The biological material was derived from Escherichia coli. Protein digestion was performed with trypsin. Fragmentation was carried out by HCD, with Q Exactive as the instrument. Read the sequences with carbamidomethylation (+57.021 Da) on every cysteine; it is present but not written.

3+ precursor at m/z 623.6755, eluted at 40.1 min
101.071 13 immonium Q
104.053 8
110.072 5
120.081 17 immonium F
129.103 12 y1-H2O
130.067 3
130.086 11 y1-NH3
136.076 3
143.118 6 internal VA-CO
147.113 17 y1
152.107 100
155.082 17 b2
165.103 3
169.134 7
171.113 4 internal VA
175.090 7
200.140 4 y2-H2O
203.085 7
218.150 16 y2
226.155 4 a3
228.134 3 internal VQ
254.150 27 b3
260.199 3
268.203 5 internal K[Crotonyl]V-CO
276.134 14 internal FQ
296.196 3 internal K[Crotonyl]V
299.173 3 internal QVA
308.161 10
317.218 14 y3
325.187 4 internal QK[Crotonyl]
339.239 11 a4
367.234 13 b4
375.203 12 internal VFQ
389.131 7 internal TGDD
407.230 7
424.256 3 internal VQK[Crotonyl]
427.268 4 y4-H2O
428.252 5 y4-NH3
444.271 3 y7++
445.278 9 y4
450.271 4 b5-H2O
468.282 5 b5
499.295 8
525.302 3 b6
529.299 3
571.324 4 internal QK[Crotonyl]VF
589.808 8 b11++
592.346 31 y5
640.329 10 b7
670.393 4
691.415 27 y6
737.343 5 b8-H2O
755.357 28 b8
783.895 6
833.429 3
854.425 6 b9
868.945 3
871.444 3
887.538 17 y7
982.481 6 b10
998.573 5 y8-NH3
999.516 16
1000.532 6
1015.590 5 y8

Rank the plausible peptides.
PGVITGDDVQK[Crotonyl]VFQVAK
Estimated confidence: strong